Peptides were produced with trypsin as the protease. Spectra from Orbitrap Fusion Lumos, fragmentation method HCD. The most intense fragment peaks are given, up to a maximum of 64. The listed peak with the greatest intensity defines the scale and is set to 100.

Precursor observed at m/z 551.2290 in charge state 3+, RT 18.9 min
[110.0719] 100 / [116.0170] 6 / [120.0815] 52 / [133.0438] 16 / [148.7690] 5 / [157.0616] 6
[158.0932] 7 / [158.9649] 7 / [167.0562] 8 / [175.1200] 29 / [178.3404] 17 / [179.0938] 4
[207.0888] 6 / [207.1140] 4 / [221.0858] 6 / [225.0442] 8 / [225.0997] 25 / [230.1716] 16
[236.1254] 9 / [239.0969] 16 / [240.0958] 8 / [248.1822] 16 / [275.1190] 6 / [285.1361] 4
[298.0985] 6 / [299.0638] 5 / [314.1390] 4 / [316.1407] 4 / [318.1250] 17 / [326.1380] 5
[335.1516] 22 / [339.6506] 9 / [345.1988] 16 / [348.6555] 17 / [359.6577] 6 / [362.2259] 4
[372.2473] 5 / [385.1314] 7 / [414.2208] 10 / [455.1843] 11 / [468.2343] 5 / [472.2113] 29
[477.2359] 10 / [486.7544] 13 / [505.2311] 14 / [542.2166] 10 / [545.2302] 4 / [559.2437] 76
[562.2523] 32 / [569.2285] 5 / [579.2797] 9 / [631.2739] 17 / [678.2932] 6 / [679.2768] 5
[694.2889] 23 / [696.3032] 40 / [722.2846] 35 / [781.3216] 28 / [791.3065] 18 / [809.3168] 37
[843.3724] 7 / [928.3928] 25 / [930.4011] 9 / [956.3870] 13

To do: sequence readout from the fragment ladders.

For precursor m/z 551.2290 and charge 3+: neutral mass 1650.665 Da.

Stepping through the y ions from the C-terminus, beginning from water plus a proton (19.018):
y1 175.1200: +156.1022 = R
y2 335.1516: +160.0316 = C(+57.02)
y3 472.2113: +137.0597 = H
y4 559.2437: +87.0324 = S
y5 696.3032: +137.0595 = H
y6 843.3724: +147.0692 = F
y7 930.4011: +87.0287 = S
Subtract the last y ion from the whole peptide (MH+): 721.27 = residues left unassigned

Here is the b series, read from the N-terminus and starting from a proton (1.007):
b1 345.1988: +344.1915 = D with the terminal +229.16
b2 505.2311: +160.0323 = C(+57.02)
b3 562.2523: +57.0212 = G
b4 722.2846: +160.0323 = C(+57.02)
b5 809.3168: +87.0322 = S
b6 956.3870: +147.0702 = F

Matched to (tmt)-DC(cam)GC(cam)SFHSHC(cam)R, 1650.665 Da calc.

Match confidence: near certain
Peaks accounted for:
* 110.0719 = Imm-H
* 120.0815 = Imm-F
* 133.0438 = Imm-C(cam)
* 158.0932 = y1-17
* 175.1200 = y1
* 207.0888 = internal HS-18
* 225.0997 = internal HS
* 230.1716 = tag ion
* 285.1361 = internal FH
* 298.0985 = internal HC(cam)
* 318.1250 = y2-17
* 335.1516 = y2
* 339.6506 = y5-18^2
* 345.1988 = b1
* 348.6555 = y5^2
* 385.1314 = internal SHC(cam)
* 455.1843 = y3-17
* 472.2113 = y3
* 477.2359 = a2
* 505.2311 = b2
* 542.2166 = y4-17
* 545.2302 = precursor-18^3
* 559.2437 = y4
* 562.2523 = b3
* 678.2932 = y5-18
* 679.2768 = y5-17
* 694.2889 = a4
* 696.3032 = y5
* 722.2846 = b4
* 781.3216 = a5
* 791.3065 = b5-18
* 809.3168 = b5
* 843.3724 = y6
* 928.3928 = a6
* 930.4011 = y7
* 956.3870 = b6